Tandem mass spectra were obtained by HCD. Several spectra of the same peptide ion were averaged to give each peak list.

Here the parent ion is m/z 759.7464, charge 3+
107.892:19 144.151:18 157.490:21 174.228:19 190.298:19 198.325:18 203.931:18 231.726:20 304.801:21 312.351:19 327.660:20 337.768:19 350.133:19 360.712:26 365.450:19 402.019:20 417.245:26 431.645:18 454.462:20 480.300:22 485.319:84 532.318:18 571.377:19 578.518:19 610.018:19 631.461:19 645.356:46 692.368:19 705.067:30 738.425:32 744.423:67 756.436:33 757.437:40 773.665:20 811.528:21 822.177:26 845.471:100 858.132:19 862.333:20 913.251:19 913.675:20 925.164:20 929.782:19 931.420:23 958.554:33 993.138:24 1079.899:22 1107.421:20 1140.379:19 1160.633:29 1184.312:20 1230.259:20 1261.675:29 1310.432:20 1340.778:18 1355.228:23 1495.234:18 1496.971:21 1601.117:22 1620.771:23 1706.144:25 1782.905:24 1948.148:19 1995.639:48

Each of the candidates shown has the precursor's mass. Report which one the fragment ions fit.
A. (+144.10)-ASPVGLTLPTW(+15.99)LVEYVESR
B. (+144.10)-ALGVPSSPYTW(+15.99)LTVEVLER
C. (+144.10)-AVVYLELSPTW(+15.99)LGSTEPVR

Pick B, (+144.10)-ALGVPSSPYTW(+15.99)LTVEVLER.

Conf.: 0.99
Marked peaks: 417.245 y3, 645.356 y5, 744.423 y6, 845.471 y7, 958.554 y8, 1160.633 y9, 1261.675 y10, 485.319 b4, 756.436 b7, 738.425 b7-18